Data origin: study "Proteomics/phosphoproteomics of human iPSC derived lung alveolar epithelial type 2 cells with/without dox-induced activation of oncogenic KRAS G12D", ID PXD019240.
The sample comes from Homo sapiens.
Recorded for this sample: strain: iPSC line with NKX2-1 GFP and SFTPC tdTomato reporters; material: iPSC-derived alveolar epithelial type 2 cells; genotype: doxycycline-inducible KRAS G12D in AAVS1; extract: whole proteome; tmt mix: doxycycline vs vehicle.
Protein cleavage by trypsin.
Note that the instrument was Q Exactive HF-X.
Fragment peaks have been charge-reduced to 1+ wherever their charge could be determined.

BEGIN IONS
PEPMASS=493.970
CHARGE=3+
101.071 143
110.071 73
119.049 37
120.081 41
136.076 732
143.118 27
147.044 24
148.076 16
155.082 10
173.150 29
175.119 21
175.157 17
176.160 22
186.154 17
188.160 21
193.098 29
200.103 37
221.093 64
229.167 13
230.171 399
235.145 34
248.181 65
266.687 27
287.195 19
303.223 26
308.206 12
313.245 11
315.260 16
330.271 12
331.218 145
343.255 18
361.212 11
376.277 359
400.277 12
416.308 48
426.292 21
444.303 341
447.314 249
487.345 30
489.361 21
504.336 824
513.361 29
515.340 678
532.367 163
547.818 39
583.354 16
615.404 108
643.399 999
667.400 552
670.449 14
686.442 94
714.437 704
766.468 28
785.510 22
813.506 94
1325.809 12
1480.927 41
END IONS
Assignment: [TMT6plex]-TIAQAVYGAK[TMT6plex]
ID confidence: 0.99
PTMs: a TMT 6/10/11-plex tag on the N-terminus and a TMT 6/10/11-plex tag on K10
Calculated mass: 1478.8863 Da
Matched intensity: 88%
Source protein: Monofunctional C1-tetrahydrofolate synthase, mitochondrial (MTHFD1L, Q6UB35)
Precursor neutral mass: 1478.888 Da
Residues the ladder does not order: none
Ion assignments: b4 (643.399) | y3 (504.336) | imm Y (136.076) | b5 (714.437) | b3 (515.340) | y4 (667.400) | cleaved tag (230.171) | y1 (376.277) | b2 (444.303) | y2 (447.314) | b1 (331.218) | imm Q (101.071) | a4 (615.404) | a5 (686.442) | b6 (813.506) | internal YG (221.093) | a2 (416.308) | internal AQ (200.103) | a3 (487.345) | internal YG-CO (193.098) | y5 (766.468) | a1 (303.223) | a6 (785.510) | b2-H2O (426.292)